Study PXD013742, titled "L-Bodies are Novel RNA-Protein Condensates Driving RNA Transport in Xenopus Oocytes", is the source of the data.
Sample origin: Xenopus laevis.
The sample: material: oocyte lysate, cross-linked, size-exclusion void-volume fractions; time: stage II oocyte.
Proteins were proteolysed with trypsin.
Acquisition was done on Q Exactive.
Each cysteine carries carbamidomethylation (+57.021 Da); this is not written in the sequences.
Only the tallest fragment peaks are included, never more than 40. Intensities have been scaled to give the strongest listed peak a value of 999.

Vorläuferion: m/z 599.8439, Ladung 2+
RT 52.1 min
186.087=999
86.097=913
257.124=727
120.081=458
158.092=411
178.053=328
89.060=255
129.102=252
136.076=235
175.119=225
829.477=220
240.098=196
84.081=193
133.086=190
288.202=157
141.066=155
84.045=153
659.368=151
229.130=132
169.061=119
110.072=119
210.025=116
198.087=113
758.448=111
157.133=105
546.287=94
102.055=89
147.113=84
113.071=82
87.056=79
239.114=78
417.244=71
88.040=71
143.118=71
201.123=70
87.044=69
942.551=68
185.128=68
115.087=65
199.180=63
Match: NAAIAVLEELR - 0.99
PTMs: none; Elemental formula: C52H91N15O17; Precursor error: +1.3 ppm; Explained intensity: 63%; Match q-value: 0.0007; Measured neutral mass: 1197.673 Da
What each peak is: 84.045 = imm. E-H2O | 86.097 = imm. L/I | 87.056 = a1+ | 102.055 = imm. E | 157.133 = internal AI-CO | 158.092 = a2+ | 169.061 = b2-NH3+ | 175.119 = y1+ | 185.128 = internal AI | 186.087 = b2+ | 229.130 = a3+ | 239.114 = b3-H2O+ | 240.098 = b3-NH3+ | 257.124 = b3+ | 288.202 = y2+ | 417.244 = y3+ | 546.287 = y4+ | 659.368 = y5+ | 758.448 = y6+ | 829.477 = y7+ | 942.551 = y8+